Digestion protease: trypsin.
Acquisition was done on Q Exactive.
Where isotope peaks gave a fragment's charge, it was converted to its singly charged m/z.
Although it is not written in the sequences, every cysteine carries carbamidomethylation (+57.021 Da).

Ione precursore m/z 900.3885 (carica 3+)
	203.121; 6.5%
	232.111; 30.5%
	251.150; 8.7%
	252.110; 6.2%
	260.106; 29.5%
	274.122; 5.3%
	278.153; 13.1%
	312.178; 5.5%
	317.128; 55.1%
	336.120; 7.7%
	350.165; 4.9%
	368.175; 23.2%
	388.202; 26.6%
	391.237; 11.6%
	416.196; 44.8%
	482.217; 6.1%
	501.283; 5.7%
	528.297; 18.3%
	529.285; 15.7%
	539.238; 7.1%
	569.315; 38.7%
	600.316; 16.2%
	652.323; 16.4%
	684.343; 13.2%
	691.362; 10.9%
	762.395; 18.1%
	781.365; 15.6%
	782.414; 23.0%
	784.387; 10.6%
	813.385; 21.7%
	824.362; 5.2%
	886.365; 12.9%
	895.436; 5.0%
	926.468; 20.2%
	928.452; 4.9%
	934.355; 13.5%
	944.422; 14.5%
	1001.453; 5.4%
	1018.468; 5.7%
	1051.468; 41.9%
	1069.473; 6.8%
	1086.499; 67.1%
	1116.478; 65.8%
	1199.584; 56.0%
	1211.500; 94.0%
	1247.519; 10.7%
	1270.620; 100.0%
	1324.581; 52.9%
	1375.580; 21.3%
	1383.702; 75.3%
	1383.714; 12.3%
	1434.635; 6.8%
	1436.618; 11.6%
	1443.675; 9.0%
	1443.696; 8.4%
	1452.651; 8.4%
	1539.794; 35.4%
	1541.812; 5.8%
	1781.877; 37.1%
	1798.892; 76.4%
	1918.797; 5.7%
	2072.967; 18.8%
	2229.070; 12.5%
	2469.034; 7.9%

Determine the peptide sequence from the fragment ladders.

Precursor (3+) at m/z 900.3885: neutral mass 2698.144 Da.

In the y series, reading runs from the C-terminus and begins at water plus a proton (19.018):
y2 278.153: +259.135 = a gap, perhaps K + M
y3 391.237: +113.084 = L/I
y4 528.297: +137.060 = H
y5 691.362: +163.065 = Y
y6 762.395: +71.033 = A
y8 1051.468: +289.073 = a gap, perhaps C(+57.02) + E
y9 1211.500: +160.032 = C(+57.02)
y10 1324.581: +113.081 = L/I
y11 1452.651: +128.070 = Q
y? 1918.797: +466.146 = an unread stretch
y? 2469.034: +550.237 = an unread stretch
Intact peptide (MH+) less the final y ion: 230.12 = a gap, perhaps M + V

Take a proton (1.007) as the start and read the b series from the N-terminus:
b? 368.175: +367.168 = an unread stretch
b? 482.217: +114.042 = N
b? 539.238: +57.021 = G
b? 652.323: +113.085 = L/I
b? 781.365: +129.042 = E
b? 944.422: +163.057 = Y
b? 1001.453: +57.031 = G
b? 1116.478: +115.025 = D
b? 1247.519: +131.041 = M
b? 1375.580: +128.061 = Q

The complement of y 2469.034 lies 137.05 from b 368.175: H

So far the sequence reads [230.12]HNGLEYGDMQLC[289.073]AYHL[259.135], with masses in place of the unread parts. Mass does not tell L from I, so L stands for either.

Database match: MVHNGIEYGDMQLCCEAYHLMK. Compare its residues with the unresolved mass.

MV weighs 230.109, for the gap of 230.12.
C(cam)E weighs 289.073, for the gap of 289.073.
MK weighs 259.135, for the gap of 259.135.
Its calculated mass is 2698.147 Da, and the precursor gives 2698.144.

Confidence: 0.99
Marked peaks: 203.121 [a2]; 278.153 [y2]; 336.120 [YGD internal]; 350.165 [b3-H2O]; 368.175 [b3]; 391.237 [y3]; 482.217 [b4]; 528.297 [y4]; 539.238 [b5]; 652.323 [b6]; 691.362 [y5]; 762.395 [y6]; 781.365 [b7]; 944.422 [b8]; 1001.453 [b9]; 1051.468 [y8]; 1116.478 [b10]; 1211.500 [y9]; 1247.519 [b11]; 1324.581 [y10]; 1375.580 [b12]; 1434.635 [y11-H2O]; 1452.651 [y11]; 1918.797 [y15]; 2469.034 [y20]